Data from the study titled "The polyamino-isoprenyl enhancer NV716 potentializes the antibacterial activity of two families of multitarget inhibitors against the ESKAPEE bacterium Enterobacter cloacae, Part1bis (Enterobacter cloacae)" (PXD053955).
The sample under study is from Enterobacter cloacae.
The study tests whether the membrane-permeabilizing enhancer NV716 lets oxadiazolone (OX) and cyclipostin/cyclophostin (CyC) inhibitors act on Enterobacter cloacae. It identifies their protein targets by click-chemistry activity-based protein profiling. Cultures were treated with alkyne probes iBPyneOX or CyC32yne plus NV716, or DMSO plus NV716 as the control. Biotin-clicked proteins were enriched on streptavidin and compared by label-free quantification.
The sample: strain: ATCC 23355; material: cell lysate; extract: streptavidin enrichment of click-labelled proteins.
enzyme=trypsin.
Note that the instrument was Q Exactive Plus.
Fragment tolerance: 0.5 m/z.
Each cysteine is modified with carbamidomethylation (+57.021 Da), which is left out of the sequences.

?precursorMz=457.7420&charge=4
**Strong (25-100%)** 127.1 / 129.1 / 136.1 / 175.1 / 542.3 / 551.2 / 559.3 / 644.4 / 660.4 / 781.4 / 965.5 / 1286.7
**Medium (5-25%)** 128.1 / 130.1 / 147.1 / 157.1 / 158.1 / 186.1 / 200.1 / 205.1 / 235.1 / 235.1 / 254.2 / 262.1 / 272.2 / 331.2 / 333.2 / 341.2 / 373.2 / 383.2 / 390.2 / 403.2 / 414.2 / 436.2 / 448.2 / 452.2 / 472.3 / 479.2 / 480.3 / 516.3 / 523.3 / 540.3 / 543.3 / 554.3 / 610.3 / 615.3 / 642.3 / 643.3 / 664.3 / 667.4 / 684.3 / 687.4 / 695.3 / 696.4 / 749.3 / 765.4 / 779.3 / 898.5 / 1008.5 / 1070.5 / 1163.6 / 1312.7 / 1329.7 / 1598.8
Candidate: VGDNDNLSALAAILAGADK
Chance of being right: 98%
Modifications: none
Chemical formula: C77H130N22O29
Monoisotopic mass: 1826.9374 Da
Share of listed intensity explained: 31%
Cleavages seen: 13 of 18
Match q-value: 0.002
Precursor neutral mass: 1826.939 Da
Order taken from the database: V1-G2, N4-D5, S8-A9, L10-A11
Peak labels:
- 147.1: y1
- 262.1: y2
- 333.2: y3
- 390.2: y4
- 687.4: y7
- 472.3: y10(2+)
- 551.2: y12(2+)
- 664.3: y14(2+)
- 779.3: y16(2+)
- 157.1: b2
- 272.2: b3
- 615.3: b6
- 1070.5: b11
- 684.3: b14(2+)
- 373.2: y4-NH3
- 254.2: b3-H2O
- 129.1: a2 or y1-H2O
- 542.3: y12-NH3(2+) or y12-H2O(2+)